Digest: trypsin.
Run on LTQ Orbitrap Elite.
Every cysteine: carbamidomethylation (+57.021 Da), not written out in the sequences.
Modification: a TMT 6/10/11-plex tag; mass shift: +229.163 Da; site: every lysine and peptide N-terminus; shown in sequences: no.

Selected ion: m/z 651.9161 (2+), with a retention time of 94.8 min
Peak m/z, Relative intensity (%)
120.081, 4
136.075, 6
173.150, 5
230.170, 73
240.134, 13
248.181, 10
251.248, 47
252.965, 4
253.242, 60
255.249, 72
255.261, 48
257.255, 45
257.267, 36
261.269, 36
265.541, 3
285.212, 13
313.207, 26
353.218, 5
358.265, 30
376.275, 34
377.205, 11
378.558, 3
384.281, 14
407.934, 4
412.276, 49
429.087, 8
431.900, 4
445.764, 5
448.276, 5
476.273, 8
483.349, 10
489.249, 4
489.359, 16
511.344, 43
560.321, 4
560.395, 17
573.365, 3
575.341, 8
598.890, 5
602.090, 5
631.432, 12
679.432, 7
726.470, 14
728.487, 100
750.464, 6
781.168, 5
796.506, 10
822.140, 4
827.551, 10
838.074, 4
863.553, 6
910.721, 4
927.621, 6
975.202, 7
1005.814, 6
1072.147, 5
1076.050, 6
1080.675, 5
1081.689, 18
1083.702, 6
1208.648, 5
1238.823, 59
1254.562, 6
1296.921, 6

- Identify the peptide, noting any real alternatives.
  M[Oxidation]VVPAALK (high)

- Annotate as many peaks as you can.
  230.170 [intact tag], 358.265 [y1-H2O], 376.275 [y1], 377.205 [b1], 412.276 [b2-CH4SO], 448.276 [a2], 476.273 [b2], 489.359 [y2], 511.344 [b3-CH4SO], 560.395 [y3], 575.341 [b3], 631.432 [y4], 679.432 [b5-CH4SO], 728.487 [y5], 750.464 [b6-CH4SO], 827.551 [y6], 863.553 [b7-CH4SO]